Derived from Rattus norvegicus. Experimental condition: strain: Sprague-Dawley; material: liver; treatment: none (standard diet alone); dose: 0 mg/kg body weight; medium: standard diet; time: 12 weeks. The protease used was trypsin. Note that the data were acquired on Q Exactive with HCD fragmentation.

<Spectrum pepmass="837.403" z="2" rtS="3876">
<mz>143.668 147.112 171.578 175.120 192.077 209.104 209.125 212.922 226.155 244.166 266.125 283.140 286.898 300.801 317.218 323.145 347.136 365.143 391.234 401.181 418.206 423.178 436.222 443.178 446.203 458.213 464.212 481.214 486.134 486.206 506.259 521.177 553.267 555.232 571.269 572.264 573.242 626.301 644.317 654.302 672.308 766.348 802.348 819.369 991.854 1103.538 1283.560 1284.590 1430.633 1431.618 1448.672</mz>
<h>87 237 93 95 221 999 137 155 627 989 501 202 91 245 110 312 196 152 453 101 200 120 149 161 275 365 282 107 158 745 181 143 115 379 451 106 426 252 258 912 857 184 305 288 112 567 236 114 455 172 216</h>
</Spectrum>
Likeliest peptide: KPTEDPANDTVDFPK
Probability correct: 90%
Not ruled out: none found
Calculated mass: 1672.7944 Da
Matched intensity: 35%
Backbone bonds with an ion: 6 of 14
Organism: Rattus norvegicus
Measured neutral mass: 1672.791 Da
Stretches of unproven order: K1-P2, T3-D5, P6-V11
Peaks accounted for: 147.112: y1, 244.166: y2, 391.234: y3, 506.259: y4, 1103.538: y10, 1448.672: y13, 226.155: b2, 571.269: b5, 1283.560: b12, 1430.633: b13, 1431.618: y13-NH3, 209.125: b2-NH3, 553.267: b5-H2O, 418.206: b8-H2O²⁺, 283.140: internal PAN, 443.178: internal PTED